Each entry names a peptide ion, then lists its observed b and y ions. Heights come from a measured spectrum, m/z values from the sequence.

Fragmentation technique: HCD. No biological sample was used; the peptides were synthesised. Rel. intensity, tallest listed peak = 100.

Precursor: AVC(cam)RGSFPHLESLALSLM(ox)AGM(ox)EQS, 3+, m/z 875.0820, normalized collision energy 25
<peaks>
[234.108,20%] "y2"
[363.151,5%] "y3"
[506.743,5%] "b9^2"
[567.208,5%] "y5"
[627.806,6%] "b11^2"
[638.245,20%] "y6"
[671.322,20%] "b12^2"
[727.864,28%] "b13^2"
[763.383,100%] "b14^2"
[778.366,53%] "b7"
[785.280,13%] "y7"
[819.925,97%] "b15^2"
[863.441,55%] "b16^2"
[898.365,6%] "y8"
[919.983,23%] "b17^2"
[985.396,15%] "y9"
[993.500,91%] "b18^2"
[1029.019,56%] "b19^2"
[1057.530,44%] "b20^2"
[1131.047,36%] "b21^2"
[1195.569,41%] "b22^2"
</peaks>

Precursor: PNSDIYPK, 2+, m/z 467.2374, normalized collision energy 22
<peaks>
[147.113,8%] "y1"
[212.103,54%] "b2"
[244.166,84%] "y2"
[299.135,10%] "b3"
[407.229,22%] "y3"
[414.162,35%] "b4"
[418.711,1%] "y7^2"
[520.313,28%] "y4"
[527.246,15%] "b5"
[635.340,11%] "y5"
[690.309,39%] "b6"
[722.372,91%] "y6"
[787.362,4%] "b7"
[836.415,100%] "y7"
</peaks>

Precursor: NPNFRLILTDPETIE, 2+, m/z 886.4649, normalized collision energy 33
<peaks>
[148.060,7%] "y1"
[212.103,6%] "b2"
[261.145,18%] "y2"
[326.146,1%] "b3"
[362.192,4%] "y3"
[428.245,1%] "b7^2"
[473.214,2%] "b4"
[484.787,3%] "b8^2"
[491.235,1%] "y4"
[588.288,17%] "y5"
[592.825,13%] "b10^2"
[629.315,6%] "b5"
[641.351,3%] "b11^2"
[703.314,1%] "y6"
[705.872,4%] "b12^2"
[742.399,7%] "b6"
[756.396,3%] "b13^2"
[855.484,24%] "b7"
[968.568,23%] "b8"
[1069.615,17%] "b9"
[1184.642,100%] "b10"
[1299.715,1%] "y11"
[1410.738,12%] "b12"
[1446.784,1%] "y12"
[1511.785,4%] "b13"
</peaks>